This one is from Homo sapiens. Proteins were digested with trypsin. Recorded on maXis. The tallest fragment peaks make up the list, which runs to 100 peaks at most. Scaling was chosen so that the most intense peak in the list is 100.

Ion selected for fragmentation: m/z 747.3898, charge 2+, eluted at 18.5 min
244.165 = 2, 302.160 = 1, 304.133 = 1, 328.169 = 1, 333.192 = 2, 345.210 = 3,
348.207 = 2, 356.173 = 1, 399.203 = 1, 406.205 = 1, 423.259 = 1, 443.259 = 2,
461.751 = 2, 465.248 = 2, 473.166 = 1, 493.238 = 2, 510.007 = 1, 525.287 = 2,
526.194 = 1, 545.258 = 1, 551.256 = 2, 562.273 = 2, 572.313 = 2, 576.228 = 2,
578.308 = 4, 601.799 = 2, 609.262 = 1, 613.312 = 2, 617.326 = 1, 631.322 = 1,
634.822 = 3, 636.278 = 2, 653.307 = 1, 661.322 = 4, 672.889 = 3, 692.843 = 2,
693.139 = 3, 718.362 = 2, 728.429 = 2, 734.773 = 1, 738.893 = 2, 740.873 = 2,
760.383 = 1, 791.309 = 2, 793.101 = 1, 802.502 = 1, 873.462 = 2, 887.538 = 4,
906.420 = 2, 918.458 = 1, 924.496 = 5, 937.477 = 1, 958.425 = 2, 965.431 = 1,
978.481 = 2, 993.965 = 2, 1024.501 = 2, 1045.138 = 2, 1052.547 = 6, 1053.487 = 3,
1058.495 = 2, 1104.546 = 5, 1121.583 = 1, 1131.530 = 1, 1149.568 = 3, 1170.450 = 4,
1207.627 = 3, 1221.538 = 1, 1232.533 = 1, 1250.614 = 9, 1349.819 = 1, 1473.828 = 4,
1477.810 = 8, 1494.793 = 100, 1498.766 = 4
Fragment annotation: none made
Shortlist: no peptide assigned